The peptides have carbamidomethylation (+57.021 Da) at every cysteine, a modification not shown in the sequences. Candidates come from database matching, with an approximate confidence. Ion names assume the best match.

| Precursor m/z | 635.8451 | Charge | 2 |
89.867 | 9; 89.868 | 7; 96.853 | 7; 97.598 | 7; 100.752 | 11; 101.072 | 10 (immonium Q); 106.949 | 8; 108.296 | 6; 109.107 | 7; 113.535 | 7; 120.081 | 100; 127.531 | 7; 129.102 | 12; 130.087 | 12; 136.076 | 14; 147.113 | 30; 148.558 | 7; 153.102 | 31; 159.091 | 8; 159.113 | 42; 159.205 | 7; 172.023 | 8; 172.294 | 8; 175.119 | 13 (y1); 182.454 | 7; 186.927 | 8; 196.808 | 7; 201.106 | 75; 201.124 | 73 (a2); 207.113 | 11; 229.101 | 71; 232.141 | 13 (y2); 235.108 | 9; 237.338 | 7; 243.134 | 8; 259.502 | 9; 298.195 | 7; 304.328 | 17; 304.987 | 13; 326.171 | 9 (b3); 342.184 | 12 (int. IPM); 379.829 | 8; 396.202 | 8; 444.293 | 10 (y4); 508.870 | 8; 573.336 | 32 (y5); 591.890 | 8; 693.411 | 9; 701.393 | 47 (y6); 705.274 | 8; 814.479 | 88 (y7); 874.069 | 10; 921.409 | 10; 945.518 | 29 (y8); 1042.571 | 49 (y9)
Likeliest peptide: DIPMLQEVLGR
Confidence in the match: 99%
PTMs: none | Formula: C55H95N15O17S | Monoisotopic mass: 1269.6751 Da | Precursor error: +0.4 ppm | Matched intensity: 36% | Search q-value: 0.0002 | Precursor neutral mass: 1269.676 Da | Residues whose order the peaks leave open: D1-I2, V8-L9

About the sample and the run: The protein sample was treated with trypsin for digestion. MS instrument: Q Exactive.